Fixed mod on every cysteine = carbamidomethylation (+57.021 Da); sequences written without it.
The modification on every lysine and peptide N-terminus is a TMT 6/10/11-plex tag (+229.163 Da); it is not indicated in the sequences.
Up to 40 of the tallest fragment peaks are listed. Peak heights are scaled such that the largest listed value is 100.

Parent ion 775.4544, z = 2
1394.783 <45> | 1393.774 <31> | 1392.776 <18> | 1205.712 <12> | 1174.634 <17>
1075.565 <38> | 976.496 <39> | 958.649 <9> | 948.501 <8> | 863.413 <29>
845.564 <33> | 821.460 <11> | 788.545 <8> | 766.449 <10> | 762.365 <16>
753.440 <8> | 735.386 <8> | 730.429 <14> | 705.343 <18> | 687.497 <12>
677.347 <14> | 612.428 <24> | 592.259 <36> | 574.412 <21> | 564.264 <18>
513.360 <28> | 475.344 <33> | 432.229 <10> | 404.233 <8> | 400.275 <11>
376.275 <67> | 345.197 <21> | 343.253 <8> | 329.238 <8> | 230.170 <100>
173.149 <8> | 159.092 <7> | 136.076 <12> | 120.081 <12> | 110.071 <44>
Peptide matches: {"DSCIGTLVVK": "99%"}
PTMs: only the fixed ones | Calculated monoisotopic mass: 1548.8951 Da | Mass error: -0.6 ppm | Bonds covered: 9 of 9 | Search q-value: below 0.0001 | Source protein: Complement C3 (C3, P01027) | Residues: 557-566 | Measured neutral mass: 1548.894 Da
Peak identities: tag ion 230.170, b1 345.197, y1 376.275, a2 404.233, b2 432.229, y2 475.344, a3 564.264, y3 574.412, b3 592.259, a4 677.347, y4 687.497, b4 705.343, b5 762.365, prec-H2O++ 766.449, y5 788.545, y6 845.564, b6 863.413, a7 948.501, y7 958.649, b7 976.496, b8 1075.565, b9 1174.634, y9 1205.712

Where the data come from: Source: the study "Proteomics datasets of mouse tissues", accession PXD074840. This sample is of Mus musculus origin. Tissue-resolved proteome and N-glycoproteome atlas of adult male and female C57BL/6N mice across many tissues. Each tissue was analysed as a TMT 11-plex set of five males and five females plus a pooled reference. Recorded for this sample: strain: C57BL/6N; sex: male and female mixed in TMT set. Proteins were digested with trypsin. Spectra were acquired by HCD fragmentation; the instrument was Orbitrap Exploris 240.